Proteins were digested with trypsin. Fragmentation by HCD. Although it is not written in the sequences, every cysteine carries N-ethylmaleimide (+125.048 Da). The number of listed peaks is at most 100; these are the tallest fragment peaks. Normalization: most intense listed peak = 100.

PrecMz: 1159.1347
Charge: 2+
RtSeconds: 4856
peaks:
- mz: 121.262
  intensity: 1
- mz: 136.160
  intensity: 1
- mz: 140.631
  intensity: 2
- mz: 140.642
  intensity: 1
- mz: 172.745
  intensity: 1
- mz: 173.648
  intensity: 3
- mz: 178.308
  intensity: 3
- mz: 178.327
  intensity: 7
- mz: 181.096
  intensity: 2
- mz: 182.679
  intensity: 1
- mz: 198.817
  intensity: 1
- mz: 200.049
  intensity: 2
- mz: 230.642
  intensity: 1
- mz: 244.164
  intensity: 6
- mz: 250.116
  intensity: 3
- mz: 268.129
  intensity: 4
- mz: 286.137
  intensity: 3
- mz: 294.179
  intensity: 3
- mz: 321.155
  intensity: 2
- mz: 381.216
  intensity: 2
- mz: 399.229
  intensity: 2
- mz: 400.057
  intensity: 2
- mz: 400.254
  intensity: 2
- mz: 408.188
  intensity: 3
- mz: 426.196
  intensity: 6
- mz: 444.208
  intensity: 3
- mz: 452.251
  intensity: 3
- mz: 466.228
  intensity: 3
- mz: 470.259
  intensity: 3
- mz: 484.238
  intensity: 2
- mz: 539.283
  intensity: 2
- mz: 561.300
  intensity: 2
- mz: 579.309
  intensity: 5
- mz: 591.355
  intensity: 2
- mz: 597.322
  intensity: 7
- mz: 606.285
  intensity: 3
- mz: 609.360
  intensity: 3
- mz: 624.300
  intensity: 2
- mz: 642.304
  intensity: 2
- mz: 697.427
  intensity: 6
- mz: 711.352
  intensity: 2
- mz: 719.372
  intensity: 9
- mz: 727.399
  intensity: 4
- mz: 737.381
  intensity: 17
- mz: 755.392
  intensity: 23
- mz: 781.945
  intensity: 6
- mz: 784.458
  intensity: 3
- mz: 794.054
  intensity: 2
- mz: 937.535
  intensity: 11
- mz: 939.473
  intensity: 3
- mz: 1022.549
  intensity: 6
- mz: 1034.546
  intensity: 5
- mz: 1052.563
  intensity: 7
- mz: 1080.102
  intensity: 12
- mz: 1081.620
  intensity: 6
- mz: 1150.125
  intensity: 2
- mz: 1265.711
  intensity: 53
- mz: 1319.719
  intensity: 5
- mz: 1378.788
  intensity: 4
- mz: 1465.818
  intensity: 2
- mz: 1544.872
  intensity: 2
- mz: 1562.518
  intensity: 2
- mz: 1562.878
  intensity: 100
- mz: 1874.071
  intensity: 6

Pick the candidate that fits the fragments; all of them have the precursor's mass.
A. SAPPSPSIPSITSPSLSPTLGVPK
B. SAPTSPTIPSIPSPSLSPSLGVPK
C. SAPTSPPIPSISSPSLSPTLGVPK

Pick B, SAPTSPTIPSIPSPSLSPSLGVPK. Per candidate, the matched b and y ions number 6 for A, 18 for B and 6 for C.

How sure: secure
Peak identities: 244.16 y2 | 400.25 y4 | 697.43 y7 | 784.46 y8 | 1081.62 y11 | 1265.71 y13 | 1378.79 y14 | 1465.82 y15 | 1562.88 y16 | 781.95 y16++ | 1874.07 y19 | 937.54 y19++ | 1080.10 y22++ | 444.21 b5 | 642.30 b7 | 755.39 b8 | 939.47 b10 | 1052.56 b11 | 1544.87 y16-H2O | 426.20 b5-H2O | 624.30 b7-H2O | 737.38 b8-H2O | 1034.55 b11-H2O | 727.40 a8 | 1150.13 precursor-H2O++ | 268.13 int PTS-H2O | 286.14 int PTS | 484.24 int PTSPT | 579.31 int PSIPSP | 597.32 int PTSPTI | 609.36 int PTIPSI